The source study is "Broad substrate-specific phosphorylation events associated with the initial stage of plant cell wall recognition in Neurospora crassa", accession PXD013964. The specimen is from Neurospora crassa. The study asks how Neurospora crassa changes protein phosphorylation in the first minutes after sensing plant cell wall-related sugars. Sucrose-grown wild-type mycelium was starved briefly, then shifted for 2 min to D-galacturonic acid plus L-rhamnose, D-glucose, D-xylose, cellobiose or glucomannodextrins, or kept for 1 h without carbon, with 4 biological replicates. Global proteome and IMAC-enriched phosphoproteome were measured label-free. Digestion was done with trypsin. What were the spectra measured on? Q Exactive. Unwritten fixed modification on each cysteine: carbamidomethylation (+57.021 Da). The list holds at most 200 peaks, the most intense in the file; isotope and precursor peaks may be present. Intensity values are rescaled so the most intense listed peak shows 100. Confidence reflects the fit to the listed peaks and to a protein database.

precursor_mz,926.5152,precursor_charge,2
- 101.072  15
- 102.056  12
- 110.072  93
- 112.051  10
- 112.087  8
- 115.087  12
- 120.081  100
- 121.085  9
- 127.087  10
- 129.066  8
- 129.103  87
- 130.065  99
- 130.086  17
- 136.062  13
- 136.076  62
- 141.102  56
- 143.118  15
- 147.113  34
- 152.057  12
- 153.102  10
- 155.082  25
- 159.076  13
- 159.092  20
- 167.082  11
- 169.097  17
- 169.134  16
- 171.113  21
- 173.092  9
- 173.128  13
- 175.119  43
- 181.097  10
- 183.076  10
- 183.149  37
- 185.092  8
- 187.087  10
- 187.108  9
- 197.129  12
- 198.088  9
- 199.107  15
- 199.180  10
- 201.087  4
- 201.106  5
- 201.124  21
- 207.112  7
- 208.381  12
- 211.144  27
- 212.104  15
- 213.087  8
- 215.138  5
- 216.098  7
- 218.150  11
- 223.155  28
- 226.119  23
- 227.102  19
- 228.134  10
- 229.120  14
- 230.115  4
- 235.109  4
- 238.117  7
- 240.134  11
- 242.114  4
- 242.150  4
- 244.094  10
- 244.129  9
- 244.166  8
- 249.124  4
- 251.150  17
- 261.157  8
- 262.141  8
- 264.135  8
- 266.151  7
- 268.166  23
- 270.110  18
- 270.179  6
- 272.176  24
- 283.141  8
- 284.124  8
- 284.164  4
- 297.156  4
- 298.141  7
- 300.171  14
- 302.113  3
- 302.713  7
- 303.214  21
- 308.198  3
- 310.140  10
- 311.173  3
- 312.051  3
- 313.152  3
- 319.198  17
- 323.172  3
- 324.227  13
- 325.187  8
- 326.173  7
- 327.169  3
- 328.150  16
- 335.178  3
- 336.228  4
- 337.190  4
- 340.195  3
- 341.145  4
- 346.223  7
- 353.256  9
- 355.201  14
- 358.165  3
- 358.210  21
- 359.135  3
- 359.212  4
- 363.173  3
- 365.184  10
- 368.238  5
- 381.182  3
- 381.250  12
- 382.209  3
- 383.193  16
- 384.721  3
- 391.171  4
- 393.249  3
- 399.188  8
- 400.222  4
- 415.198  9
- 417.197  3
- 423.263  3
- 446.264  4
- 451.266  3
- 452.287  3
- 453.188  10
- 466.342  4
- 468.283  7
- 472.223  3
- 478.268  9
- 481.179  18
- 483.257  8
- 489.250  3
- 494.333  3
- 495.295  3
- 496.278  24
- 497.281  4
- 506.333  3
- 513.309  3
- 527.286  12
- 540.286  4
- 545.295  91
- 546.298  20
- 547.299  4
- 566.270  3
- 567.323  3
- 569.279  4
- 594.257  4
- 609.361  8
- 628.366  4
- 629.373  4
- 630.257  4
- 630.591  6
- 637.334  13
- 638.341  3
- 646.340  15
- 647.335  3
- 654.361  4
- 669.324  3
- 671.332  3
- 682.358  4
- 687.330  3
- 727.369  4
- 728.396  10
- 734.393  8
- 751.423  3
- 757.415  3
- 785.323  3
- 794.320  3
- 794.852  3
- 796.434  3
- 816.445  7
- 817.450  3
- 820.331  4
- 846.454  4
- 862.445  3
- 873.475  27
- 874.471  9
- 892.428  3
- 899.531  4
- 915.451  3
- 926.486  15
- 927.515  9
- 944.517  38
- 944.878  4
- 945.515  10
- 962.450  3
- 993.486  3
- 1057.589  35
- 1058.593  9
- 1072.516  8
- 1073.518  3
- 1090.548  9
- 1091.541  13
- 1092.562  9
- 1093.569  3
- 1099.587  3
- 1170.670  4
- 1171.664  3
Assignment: LWDGPLLIAGGLTPETAK, confident, 99%
Modifications: none
Explained intensity: 22%
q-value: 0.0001
Taxon: Neurospora crassa
Precursor neutral mass: 1851.016 Da
Order not fixed by the main ion series: L1-W2, P5-L6, I8-A9, G11-L12, P14-E15
Peak labels:
102.056 imm E
129.103 y1-H2O
130.086 y1-NH3
147.113 y1
159.092 imm W
201.124 y2-NH3
218.150 y2
272.176 a2
300.171 b2
319.198 y3
415.198 b3
472.223 b4
527.286 y5-H2O
545.295 y5
546.298 y5 isotope
547.299 y5 2nd isotope
646.340 y6
654.361 a6
682.358 b6
816.445 y8
817.450 y8 isotope
873.475 y9
874.471 y9 isotope
1057.589 y11
1058.593 y11 isotope
1170.670 y12
1171.664 y12 isotope